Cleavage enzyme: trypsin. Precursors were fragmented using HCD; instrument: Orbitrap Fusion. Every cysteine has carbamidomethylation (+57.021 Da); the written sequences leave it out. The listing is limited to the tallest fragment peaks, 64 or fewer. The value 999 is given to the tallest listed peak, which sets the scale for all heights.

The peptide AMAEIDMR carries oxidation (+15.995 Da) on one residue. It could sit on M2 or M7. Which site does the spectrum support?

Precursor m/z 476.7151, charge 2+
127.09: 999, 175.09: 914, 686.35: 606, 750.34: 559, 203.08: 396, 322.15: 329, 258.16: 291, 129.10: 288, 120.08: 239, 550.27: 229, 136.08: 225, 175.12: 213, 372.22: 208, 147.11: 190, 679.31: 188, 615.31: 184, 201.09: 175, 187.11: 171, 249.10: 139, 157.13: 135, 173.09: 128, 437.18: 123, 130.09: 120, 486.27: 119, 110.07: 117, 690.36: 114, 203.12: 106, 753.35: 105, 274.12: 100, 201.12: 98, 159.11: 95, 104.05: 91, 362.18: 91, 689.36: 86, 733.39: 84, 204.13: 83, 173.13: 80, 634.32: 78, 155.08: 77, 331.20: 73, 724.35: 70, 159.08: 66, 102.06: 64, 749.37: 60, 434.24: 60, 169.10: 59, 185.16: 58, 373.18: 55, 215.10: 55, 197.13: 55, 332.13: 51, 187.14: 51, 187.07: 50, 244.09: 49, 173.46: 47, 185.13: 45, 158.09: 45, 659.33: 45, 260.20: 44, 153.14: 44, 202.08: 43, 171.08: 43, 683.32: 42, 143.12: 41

Modification at M7 explains b2 at 203.08, y2 at 322.15 and y6 at 750.34; modification at M2 does not. M7 bears the modification, and the peptide is AMAEIDM[Oxidation]R.

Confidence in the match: confident, 99%
What each peak is: 102.06: imm E; 104.05: imm M; 158.09: y1-NH3; 175.09: a2; 175.12: y1; 203.08: b2; 258.16: y2-CH4SO; 274.12: b3; 322.15: y2; 332.13: internal-MAE; 373.18: y3-CH4SO; 437.18: y3; 486.27: y4-CH4SO; 550.27: y4; 615.31: y5-CH4SO; 679.31: y5; 686.35: y6-CH4SO; 750.34: y6